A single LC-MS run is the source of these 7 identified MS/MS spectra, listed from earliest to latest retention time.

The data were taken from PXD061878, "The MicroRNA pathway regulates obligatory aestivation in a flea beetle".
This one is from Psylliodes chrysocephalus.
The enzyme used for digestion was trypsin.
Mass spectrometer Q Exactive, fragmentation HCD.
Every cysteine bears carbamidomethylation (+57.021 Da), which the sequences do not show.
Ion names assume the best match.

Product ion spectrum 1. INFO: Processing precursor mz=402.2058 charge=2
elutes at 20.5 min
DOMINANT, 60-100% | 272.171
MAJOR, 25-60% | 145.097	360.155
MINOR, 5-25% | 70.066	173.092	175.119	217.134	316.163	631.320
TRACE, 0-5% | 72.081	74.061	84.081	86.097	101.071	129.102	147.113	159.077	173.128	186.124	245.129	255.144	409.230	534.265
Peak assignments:
70.066 → P immonium
74.061 → a(1)
145.097 → a(2)
173.092 → b(2)
175.119 → y(1)
217.134 → internal PF-CO
245.129 → internal PF
255.144 → y(2)-NH3
272.171 → y(2)
316.163 → y(5)^2
360.155 → internal PFD
534.265 → y(4)
631.320 → y(5)
Proposed peptide: TAPFDPR (95%)
Mods: none; Theoretical neutral mass: 802.3974 Da; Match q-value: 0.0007

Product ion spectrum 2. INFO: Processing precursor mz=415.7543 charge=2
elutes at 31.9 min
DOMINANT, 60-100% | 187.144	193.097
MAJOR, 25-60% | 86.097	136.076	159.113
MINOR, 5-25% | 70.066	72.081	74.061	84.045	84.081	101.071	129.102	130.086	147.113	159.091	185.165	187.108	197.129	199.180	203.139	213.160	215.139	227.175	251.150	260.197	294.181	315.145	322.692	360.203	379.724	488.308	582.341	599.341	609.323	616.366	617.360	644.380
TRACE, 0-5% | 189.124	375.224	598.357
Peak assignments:
74.061 → a(1)
84.045 → Q-NH3 immonium
84.081 → K-NH3 immonium
86.097 → L/I immonium
101.071 → Q immonium
129.102 → y(1)-H2O
130.086 → y(1)-NH3
147.113 → y(1)
187.144 → a(2)
197.129 → b(2)-H2O
215.139 → b(2)
260.197 → y(2)
375.224 → y(3)
488.308 → y(4)
598.357 → y(5)-H2O
599.341 → y(5)-NH3
616.366 → y(5)
Proposed peptide: TLQLDLK (99%)
Mods: none; Theoretical neutral mass: 829.4909 Da; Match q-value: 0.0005

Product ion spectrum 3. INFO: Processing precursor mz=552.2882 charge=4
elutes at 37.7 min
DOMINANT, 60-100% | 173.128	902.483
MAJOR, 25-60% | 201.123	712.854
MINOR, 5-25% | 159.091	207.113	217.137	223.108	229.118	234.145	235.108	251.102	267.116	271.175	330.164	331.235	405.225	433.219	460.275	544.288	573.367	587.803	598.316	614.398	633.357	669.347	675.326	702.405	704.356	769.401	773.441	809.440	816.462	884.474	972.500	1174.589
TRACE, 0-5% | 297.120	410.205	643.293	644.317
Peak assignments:
544.288 → y(10)^2
587.803 → y(11)^2
598.316 → b(7)
614.398 → y(5)
669.347 → b(8)
712.854 → y(13)^2
769.401 → y(14)^2
816.462 → y(7)
1174.589 → y(11)
Proposed peptide: AGGIVEAAISYSGDVSDPNKKK (90%)
Mods: none; Theoretical neutral mass: 2205.1277 Da; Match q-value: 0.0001
Probably co-isolated: TVEAEIEALK [z=2] - b(2) 201.123, b(3) 330.164, y(3) 331.235, y(4) 460.275, y(7) 773.441, y(8) 902.483

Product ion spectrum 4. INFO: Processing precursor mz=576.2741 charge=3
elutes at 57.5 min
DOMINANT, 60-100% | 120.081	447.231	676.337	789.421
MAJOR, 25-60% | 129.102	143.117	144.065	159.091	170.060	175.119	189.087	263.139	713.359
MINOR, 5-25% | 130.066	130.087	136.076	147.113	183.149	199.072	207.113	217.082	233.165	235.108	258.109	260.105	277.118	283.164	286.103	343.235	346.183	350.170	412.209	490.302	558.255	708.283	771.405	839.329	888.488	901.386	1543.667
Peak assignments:
120.081 → F immonium
175.119 → y(1)
189.087 → a(2)
199.072 → b(2)-H2O
207.113 → internal SF-CO
217.082 → b(2)
235.108 → internal SF
258.109 → internal EQ
260.105 → internal QM
277.118 → internal FE
286.103 → b(3)-H2O
346.183 → y(3)
447.231 → y(4)
676.337 → y(6)
708.283 → b(6)
771.405 → y(7)-H2O
789.421 → y(7)
839.329 → b(7)
888.488 → y(8)
Proposed peptide: DTSFEQMVLTQTNGR (99%)
Mods: none; Theoretical neutral mass: 1725.7992 Da; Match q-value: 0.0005

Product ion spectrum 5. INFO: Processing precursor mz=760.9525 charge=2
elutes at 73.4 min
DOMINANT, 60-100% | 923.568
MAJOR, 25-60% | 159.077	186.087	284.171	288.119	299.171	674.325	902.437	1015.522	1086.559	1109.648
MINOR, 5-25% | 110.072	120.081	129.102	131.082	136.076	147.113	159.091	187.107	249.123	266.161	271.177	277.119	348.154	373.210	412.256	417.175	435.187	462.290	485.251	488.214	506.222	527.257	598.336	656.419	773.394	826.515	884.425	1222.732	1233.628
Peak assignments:
159.091 → W immonium
186.087 → b(2)
271.177 → a(3)
299.171 → b(3)
412.256 → b(4)
462.290 → y(9)^2
598.336 → b(5)
826.515 → y(8)
923.568 → y(9)
1109.648 → y(10)
1222.732 → y(11)
Proposed peptide: ANIIWPGLSAPIIR (90%)
Mods: none; Theoretical neutral mass: 1519.8875 Da; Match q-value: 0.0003

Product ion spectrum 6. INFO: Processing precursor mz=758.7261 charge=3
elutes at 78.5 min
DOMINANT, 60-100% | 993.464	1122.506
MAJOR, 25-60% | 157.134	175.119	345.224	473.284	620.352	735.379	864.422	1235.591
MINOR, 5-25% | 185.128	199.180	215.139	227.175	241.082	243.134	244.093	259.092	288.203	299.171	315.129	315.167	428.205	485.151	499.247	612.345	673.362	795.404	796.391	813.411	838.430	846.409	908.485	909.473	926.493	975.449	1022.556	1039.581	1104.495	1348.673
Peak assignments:
157.134 → a(2)
175.119 → y(1)
185.128 → b(2)
199.180 → internal LL-CO
215.139 → internal IE-CO
227.175 → internal LL
241.082 → internal EE-H2O
243.134 → internal IE
244.093 → internal NE
259.092 → internal EE
288.203 → y(2)
299.171 → b(3)
315.129 → internal NEA
315.167 → internal LNS
345.224 → y(3)
473.284 → y(4)
499.247 → b(5)
620.352 → y(5)
735.379 → y(6)
795.404 → b(8)-H2O
796.391 → b(8)-NH3
813.411 → b(8)
846.409 → y(7)-H2O
864.422 → y(7)
908.485 → b(9)-H2O
909.473 → b(9)-NH3
926.493 → b(9)
975.449 → y(8)-H2O
993.464 → y(8)
1022.556 → b(10)-NH3
1039.581 → b(10)
1104.495 → y(9)-H2O
1122.506 → y(9)
1235.591 → y(10)
1348.673 → y(11)
Proposed peptide: AINEALNSLLIEEEDFQGLR (99%)
Mods: none; Theoretical neutral mass: 2273.1539 Da; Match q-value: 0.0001

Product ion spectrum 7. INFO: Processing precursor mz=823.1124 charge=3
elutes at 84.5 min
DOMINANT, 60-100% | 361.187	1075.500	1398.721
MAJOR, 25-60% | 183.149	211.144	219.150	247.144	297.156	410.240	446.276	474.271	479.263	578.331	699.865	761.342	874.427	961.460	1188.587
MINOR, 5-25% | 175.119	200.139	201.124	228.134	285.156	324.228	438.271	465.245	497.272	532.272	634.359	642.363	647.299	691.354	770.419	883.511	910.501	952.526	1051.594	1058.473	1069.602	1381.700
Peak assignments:
175.119 → y(1)
183.149 → internal IP-CO
200.139 → internal NI-CO
201.124 → internal IS
211.144 → internal IP
219.150 → a(2)
228.134 → internal NI
247.144 → b(2)
297.156 → internal PAQ
324.228 → internal PLL
361.187 → b(3)
410.240 → internal IPAQ
438.271 → internal PLLN
446.276 → a(4)
474.271 → b(4)
497.272 → internal PAQIS
532.272 → y(4)
642.363 → b(6)
647.299 → y(5)
691.354 → y(12)-NH3^2
699.865 → y(12)^2
761.342 → y(6)
770.419 → b(7)
874.427 → y(7)
883.511 → b(8)
952.526 → b(9)-H2O
961.460 → y(8)
1051.594 → b(10)-H2O
1058.473 → y(9)-NH3
1069.602 → b(10)
1075.500 → y(9)
1188.587 → y(10)
1381.700 → y(12)-NH3
1398.721 → y(12)
Proposed peptide: FVNIPAQISVPLLNSLNDEIDR (99%)
Mods: none; Theoretical neutral mass: 2466.3118 Da; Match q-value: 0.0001